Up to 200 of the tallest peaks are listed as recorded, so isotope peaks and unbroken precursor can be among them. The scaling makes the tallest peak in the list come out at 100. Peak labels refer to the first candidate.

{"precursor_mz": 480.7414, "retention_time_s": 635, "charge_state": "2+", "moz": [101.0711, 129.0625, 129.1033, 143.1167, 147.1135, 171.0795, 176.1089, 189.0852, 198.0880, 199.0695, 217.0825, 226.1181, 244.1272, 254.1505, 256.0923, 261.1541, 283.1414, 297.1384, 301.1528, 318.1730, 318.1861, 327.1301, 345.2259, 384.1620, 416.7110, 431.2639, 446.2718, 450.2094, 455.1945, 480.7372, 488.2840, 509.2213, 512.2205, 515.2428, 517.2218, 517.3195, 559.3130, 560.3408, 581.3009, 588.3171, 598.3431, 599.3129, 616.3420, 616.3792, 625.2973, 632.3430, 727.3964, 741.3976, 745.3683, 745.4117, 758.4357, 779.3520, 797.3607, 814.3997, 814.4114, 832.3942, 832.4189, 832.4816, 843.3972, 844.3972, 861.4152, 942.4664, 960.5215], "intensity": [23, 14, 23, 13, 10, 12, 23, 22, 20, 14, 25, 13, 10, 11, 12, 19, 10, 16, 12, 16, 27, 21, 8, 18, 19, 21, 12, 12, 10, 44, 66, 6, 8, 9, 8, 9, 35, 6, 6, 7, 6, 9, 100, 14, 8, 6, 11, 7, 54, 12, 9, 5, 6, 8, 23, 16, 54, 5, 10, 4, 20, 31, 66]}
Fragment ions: 616.3420 y7, 488.2840 y5, 832.4189 y9, 559.3130 y6, 217.0825 internal SE, 129.1033 y1-H2O, 101.0711 a2, 189.0852 internal SE-CO, 327.1301 b4-H2O, 431.2639 y4, 198.0880 b3-H2O, 416.7110 y9²⁺, 261.1541 y2, 318.1730 y3, 199.0695 internal SE-H2O, 301.1528 y3-NH3, 455.1945 b6-H2O, 147.1135 y1, 244.1272 y2-NH3, 599.3129 y7-NH3, 814.3997 y9-H2O, 512.2205 b7-H2O, 625.2973 b8-H2O
Candidate sequences:
#1 GASEGAGLGNK, probability 0.99
Modified residues: none
Elemental formula: C38H65N13O16
Monoisotopic mass: 959.4672 Da
Mass error: +1.1 ppm
Matched intensity: 48%
Bonds covered: 8 of 10
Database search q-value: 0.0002
Neutral mass: 959.468 Da

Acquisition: Experimental condition: organism: Mycobacterium bovis BCG; medium: Sauton medium; extract: SDS-PAGE gel band, in-gel trypsin digest. Protein cleavage by trypsin. Spectrometer: TripleTOF 5600.